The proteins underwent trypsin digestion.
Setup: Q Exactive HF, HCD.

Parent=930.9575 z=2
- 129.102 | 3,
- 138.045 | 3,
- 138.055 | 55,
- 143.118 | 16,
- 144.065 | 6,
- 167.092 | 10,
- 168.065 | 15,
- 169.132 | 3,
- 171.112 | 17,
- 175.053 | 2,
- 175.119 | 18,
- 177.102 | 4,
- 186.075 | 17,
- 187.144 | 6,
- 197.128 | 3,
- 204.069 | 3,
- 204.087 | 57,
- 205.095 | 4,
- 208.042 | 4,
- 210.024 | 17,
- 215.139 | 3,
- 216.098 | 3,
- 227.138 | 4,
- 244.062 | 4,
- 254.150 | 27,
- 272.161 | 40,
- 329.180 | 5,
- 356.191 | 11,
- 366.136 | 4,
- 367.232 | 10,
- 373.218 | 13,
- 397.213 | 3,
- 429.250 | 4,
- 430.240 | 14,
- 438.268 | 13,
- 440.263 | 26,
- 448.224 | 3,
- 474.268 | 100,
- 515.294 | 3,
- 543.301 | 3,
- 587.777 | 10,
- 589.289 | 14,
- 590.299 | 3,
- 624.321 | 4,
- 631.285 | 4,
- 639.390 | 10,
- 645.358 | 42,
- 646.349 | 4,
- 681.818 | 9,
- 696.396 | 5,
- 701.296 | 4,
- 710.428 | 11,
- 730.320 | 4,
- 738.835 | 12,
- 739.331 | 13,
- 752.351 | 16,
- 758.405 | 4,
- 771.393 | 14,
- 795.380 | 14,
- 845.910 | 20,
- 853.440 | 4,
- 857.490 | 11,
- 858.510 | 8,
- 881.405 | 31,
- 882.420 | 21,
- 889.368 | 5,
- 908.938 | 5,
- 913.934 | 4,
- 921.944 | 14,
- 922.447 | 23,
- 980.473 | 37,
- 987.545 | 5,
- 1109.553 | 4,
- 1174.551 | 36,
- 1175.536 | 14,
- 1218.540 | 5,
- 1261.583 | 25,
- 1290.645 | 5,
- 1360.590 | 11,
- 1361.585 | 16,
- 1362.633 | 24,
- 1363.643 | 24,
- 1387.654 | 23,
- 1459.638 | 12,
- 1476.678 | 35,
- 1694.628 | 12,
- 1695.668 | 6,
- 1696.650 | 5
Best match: GITINTSH[Carbamidomethyl]VEYDTPTR (fairly confident)
Mods: carbamidomethylation on H8 | Elemental formula: C79H125N23O29 | Error: -0.5 ppm | Bond coverage: 13 of 15 | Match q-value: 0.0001 | Measured neutral mass: 1859.900 Da | Residues the ladder does not order: G1-I2, P14-T15
Assignments: 175.119 -> y1, 373.218 -> y3, 474.268 -> y4, 589.289 -> y5, 752.351 -> y6, 881.405 -> y7, 980.473 -> y8, 1174.551 -> y9, 587.777 -> y9^2, 1261.583 -> y10, 631.285 -> y10^2, 1362.633 -> y11, 681.818 -> y11^2, 1476.678 -> y12, 738.835 -> y12^2, 795.380 -> y13^2, 845.910 -> y14^2, 171.112 -> b2, 272.161 -> b3, 1109.553 -> b10, 1387.654 -> b12, 356.191 -> y3-17, 1459.638 -> y12-17, 730.320 -> y12-17^2, 254.150 -> b3-18, 367.232 -> b4-18, 143.118 -> a2, 921.944 -> precursor-18^2, 922.447 -> precursor-17^2, 187.144 -> int(IT-28), 197.128 -> int(IT-18), 215.139 -> int(IT), 216.098 -> int(NT), 329.180 -> int(TIN), 739.331 -> y12^2 M+1, 1363.643 -> y11 M+1